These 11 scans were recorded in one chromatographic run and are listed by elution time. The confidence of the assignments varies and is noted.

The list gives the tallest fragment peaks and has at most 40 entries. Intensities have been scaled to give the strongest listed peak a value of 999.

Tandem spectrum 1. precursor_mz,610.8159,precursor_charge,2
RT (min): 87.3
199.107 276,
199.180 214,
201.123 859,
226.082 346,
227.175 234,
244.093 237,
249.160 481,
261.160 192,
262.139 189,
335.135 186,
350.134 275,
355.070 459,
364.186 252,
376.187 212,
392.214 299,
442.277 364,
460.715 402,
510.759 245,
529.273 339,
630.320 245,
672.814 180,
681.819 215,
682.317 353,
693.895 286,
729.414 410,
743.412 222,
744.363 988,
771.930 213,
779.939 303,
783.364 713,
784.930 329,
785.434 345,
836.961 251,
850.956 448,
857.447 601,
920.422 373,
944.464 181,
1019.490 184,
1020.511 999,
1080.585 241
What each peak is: 392.21 is y4, 529.27 is y5, 630.32 is y6, 744.36 is y7, 857.45 is y8, 1020.51 is y9, 510.76 is y9²⁺, 201.12 is b2, 364.19 is b3
Top hit: SIYINTHGTSK, confident
Error: -2.0 ppm
Protein: S-adenosylmethionine synthase (metK, Q8KEG7)
Position in protein: 326-336
Species: Chlorobaculum tepidum
Order not fixed by the main ion series: S1-I2, G8-K11

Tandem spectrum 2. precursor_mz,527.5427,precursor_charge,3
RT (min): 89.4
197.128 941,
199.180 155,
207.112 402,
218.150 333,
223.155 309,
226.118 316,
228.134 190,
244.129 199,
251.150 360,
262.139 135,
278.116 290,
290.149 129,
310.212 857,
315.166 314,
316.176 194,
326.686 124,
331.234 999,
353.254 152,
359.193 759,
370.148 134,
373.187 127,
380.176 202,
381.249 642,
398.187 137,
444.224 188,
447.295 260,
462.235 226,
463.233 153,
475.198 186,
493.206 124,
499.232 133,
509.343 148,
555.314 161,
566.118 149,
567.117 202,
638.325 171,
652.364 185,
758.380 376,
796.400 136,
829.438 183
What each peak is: 262.14 is y2, 359.19 is y3, 555.31 is y5, 652.36 is y6, 326.69 is y6²⁺, 244.13 is y2-H2O, 207.11 is a2
Top hit: AYYDEAYPPVPDK + an iron(III) ion in place of three protons (+52.911 Da) (site open), possible

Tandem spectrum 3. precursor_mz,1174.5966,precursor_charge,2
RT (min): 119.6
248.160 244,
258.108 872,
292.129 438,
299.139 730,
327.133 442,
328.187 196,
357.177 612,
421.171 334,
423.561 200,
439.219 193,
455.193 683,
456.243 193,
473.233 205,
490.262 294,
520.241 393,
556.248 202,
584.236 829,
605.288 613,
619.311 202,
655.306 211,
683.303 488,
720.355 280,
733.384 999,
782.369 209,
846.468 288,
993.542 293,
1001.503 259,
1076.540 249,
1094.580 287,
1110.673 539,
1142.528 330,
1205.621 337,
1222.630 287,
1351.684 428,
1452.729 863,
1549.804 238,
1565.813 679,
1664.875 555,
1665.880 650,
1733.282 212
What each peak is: 248.16 is y2, 490.26 is y4, 605.29 is y5, 733.38 is y6, 846.47 is y7, 993.54 is y8, 1094.58 is y9, 1222.63 is y10, 1351.68 is y11, 1452.73 is y12, 1565.81 is y13, 1664.88 is y14, 327.13 is b2, 455.19 is b3, 584.24 is b4, 683.30 is b5, 782.37 is b6, 473.23 is y4-NH3, 1205.62 is y10-NH3, 299.14 is a2, 655.31 is a5, 258.11 is internal QE, 292.13 is internal YQ, 328.19 is internal EVV, 357.18 is internal QEV, 421.17 is internal YQE, 456.24 is internal QEVV, 520.24 is internal YQEV, 1665.88 is y14 iso1
Top hit: YYQEVVLTEQTFIKDQNTK via the M+1 peak, confident
Protein: Elongation factor Ts (tsf, Q8KBK7)
Position in protein: 242-260
Species: Chlorobaculum tepidum
Order not fixed by the main ion series: Q16-N17, T18-K19

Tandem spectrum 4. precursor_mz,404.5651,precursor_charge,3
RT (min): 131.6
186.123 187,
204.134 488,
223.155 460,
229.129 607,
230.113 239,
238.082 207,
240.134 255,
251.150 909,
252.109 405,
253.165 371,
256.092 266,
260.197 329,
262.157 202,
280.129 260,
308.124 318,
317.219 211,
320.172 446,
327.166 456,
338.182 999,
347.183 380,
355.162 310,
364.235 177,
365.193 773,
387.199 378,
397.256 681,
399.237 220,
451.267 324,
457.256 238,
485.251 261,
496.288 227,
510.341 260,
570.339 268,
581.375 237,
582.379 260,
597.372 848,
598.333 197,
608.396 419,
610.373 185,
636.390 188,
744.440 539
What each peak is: 260.20 is y2, 397.26 is y3, 510.34 is y4, 597.37 is y5, 744.44 is y6, 256.09 is b3, 355.16 is b4, 238.08 is b3-H2O, 327.17 is a4, 320.17 is internal SLH-H2O, 338.18 is internal SLH, 364.24 is internal LHL, 451.27 is internal SLHL, 485.25 is internal FSLH
Top hit: SQ[-17.0265]GVLFSLHLK, likely

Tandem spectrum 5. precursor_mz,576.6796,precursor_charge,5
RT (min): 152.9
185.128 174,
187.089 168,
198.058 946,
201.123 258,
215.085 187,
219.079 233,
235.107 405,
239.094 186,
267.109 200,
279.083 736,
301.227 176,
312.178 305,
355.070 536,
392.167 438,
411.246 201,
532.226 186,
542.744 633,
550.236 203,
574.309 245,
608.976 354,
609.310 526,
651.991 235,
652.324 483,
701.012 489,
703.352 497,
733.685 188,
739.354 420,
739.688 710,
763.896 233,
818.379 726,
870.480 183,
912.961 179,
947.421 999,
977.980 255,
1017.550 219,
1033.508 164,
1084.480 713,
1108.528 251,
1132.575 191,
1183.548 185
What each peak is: 312.18 is y2, 411.25 is y3, 574.31 is y4, 703.35 is y5, 818.38 is y6, 947.42 is y7, 1084.48 is y8, 542.74 is y8²⁺, 1183.55 is y9, 912.96 is y14²⁺, 608.98 is y14³⁺, 651.99 is y15³⁺, 701.01 is y16³⁺, 1108.53 is y17²⁺, 739.35 is y17³⁺, 279.08 is b2, 392.17 is b3, 550.24 is b5, 215.09 is b2-CH4SO, 532.23 is b5-H2O, 185.13 is internal LA, 201.12 is internal SL, 267.11 is internal HE, 609.31 is y14³⁺ iso1, 652.32 is y15³⁺ iso1, 739.69 is y17³⁺ iso1
Top hit: M[+15.9949]MLASLDFEFRPQIVHEDEYVHR via the M+1 peak, likely; else MM[+15.9949]LASLDFEFRPQIVHEDEYVHR via the M+1 peak, unlikely
The peaks do not settle the modification site.
Protein: Uncharacterized protein (CT1184, Q8KD70)
Position in protein: 134-156
Species: Chlorobaculum tepidum

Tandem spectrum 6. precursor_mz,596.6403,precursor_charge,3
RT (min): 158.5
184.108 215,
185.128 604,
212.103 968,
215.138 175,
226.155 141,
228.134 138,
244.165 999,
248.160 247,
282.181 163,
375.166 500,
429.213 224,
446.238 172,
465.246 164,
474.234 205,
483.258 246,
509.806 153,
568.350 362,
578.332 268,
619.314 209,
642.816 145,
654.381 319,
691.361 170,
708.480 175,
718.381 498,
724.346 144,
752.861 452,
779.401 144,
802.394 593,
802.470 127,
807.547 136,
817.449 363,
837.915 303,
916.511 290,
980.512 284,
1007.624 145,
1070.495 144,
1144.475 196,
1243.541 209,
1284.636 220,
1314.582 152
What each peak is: 248.16 is y2, 691.36 is y6, 1070.50 is y9, 1284.64 is y11, 642.82 is y11²⁺, 724.35 is y12²⁺, 752.86 is y13²⁺, 802.39 is y14²⁺, 837.92 is y15²⁺, 185.13 is b2, 228.13 is internal AVG
Top hit: LAVGYTLDEITNDITK, carrying a sodium ion in place of a proton (+21.982 Da) at an undetermined site, probable
Protein: Carbamoyl-phosphate synthase, medium subunit (carB1, Q8KBW0)
Position in protein: 326-341
Species: Chlorobaculum tepidum

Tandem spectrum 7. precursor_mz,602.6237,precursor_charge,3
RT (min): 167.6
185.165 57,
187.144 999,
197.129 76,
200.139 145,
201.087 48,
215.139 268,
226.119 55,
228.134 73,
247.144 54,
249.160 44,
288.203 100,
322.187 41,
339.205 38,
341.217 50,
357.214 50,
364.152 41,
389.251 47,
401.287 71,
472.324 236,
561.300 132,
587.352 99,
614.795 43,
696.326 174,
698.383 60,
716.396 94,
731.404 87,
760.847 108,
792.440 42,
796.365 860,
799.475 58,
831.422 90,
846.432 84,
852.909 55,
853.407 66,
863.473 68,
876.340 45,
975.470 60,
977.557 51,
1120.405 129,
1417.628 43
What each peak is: 288.20 is y2, 401.29 is y3, 472.32 is y4, 587.35 is y5, 716.40 is y6, 831.42 is y7, 614.80 is y10²⁺, 696.33 is y11²⁺, 760.85 is y12²⁺, 796.37 is y13²⁺, 852.91 is y14²⁺, 215.14 is b2, 698.38 is y6-H2O, 197.13 is b2-H2O, 187.14 is a2, 201.09 is internal AE, 364.15 is internal AEY, 853.41 is y14²⁺ iso1
Top hit: TLAEYLFDDEDALIR plus a sodium ion in place of a proton (+21.982 Da), site not determined, probable
Protein: Probable chaperone protein ClpB 1 (clpB1, Q8KG79)
Position in protein: 190-204
Species: Chlorobaculum tepidum

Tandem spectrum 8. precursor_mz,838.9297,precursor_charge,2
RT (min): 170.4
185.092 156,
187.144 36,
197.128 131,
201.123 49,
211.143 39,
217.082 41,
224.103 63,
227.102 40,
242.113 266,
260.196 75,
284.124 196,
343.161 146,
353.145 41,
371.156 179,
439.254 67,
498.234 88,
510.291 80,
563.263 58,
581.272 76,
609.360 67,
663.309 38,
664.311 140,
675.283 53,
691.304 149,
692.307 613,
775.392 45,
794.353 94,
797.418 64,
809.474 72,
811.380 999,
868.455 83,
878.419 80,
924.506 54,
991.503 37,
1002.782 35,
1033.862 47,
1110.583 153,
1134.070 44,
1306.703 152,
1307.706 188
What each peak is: no assignments
Top hit: none found

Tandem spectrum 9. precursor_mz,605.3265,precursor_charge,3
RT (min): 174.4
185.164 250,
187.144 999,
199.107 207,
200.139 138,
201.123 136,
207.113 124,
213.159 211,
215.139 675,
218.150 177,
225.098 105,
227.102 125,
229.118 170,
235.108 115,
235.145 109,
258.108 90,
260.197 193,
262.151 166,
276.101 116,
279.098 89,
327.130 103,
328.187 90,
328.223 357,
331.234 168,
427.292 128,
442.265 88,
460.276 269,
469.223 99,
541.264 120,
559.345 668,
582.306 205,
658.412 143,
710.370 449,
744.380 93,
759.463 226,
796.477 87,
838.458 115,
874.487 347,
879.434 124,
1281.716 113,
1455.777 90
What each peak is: 218.15 is y2, 331.23 is y3, 460.28 is y4, 559.35 is y5, 658.41 is y6, 759.46 is y7, 874.49 is y8, 215.14 is b2, 328.22 is b3, 427.29 is b4, 200.14 is y2-H2O, 201.12 is y2-NH3, 442.27 is y4-H2O, 187.14 is a2, 185.16 is internal LV-CO, 207.11 is internal SF-CO, 213.16 is internal LV, 229.12 is internal VE, 235.11 is internal SF, 279.10 is internal YD, 328.19 is internal VVE
Top hit: TLLVYDSFDTVVELAK via the M+1 peak, confident
Protein: Aconitate hydratase B (acn, Q8KEY9)
Position in protein: 126-141
Species: Chlorobaculum tepidum
Order not fixed by the main ion series: T1-L2, Y5-F8, A15-K16

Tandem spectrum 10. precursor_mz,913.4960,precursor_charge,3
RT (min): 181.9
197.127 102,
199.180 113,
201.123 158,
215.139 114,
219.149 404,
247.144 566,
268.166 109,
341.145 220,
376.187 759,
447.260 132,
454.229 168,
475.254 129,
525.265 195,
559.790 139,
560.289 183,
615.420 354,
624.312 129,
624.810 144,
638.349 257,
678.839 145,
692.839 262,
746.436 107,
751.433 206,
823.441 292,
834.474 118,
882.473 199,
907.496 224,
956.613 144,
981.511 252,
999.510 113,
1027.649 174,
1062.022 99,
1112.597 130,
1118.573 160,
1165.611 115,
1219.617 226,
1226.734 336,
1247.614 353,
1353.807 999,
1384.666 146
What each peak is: 615.42 is y5, 956.61 is y8, 1027.65 is y9, 1353.81 is y12, 823.44 is b8, 981.51 is b10, 1118.57 is b11, 559.79 is b11²⁺, 1247.61 is b12, 624.31 is b12²⁺, 1384.67 is b13, 692.84 is b13²⁺, 1219.62 is a12, 907.50 is prec-NH3³⁺, 197.13 is internal PV, 215.14 is internal LT, 560.29 is b11²⁺ iso1, 624.81 is b12²⁺ iso1
Top hit: RPVINAGDGTHEHPTQALLDLLTLR via the M+1 peak, probable
Protein: Aspartate carbamoyltransferase catalytic subunit (pyrB, Q8KBI7)
Position in protein: 121-145
Species: Chlorobaculum tepidum
Order not fixed by the main ion series: R1-D8, G9-T10, P14-Q16, L18-D20, L21-R25

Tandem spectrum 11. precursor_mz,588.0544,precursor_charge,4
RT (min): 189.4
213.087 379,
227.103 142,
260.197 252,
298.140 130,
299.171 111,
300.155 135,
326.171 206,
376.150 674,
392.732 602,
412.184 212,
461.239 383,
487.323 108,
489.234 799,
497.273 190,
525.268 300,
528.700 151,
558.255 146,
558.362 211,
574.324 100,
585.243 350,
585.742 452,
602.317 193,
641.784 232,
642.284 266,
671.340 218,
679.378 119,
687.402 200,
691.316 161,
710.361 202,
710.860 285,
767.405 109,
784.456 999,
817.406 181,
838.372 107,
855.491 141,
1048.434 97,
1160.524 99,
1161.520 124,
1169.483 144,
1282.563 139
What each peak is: 260.20 is y2, 487.32 is y4, 558.36 is y5, 687.40 is y6, 784.46 is y7, 392.73 is y7²⁺, 855.49 is y8, 710.36 is y13²⁺, 326.17 is b3, 489.23 is b4, 602.32 is b5, 817.41 is b7, 1282.56 is b11, 671.34 is b6-H2O, 461.24 is a4, 574.32 is a5, 213.09 is internal PD, 227.10 is internal PE, 298.14 is internal APE, 299.17 is internal QLG, 376.15 is internal PDY, 412.18 is internal PEAN, 525.27 is internal PEANI, 710.86 is y13²⁺ iso1
Top hit: IPDYLSQLGELVLAPEANIIK + an iron(III) ion in place of three protons (+52.911 Da) (site open), probable
Protein: Isocitrate dehydrogenase [NADP] (icd, Q8KFH5)
Position in protein: 63-83
Species: Chlorobaculum tepidum

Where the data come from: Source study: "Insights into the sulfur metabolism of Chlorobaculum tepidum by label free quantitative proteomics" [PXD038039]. Sample: Chlorobaculum tepidum TLS. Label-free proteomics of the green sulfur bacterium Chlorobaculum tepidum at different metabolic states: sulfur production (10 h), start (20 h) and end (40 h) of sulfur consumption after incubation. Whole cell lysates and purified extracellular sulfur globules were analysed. Peptides were produced with trypsin as the protease. Fragmentation was done with HCD.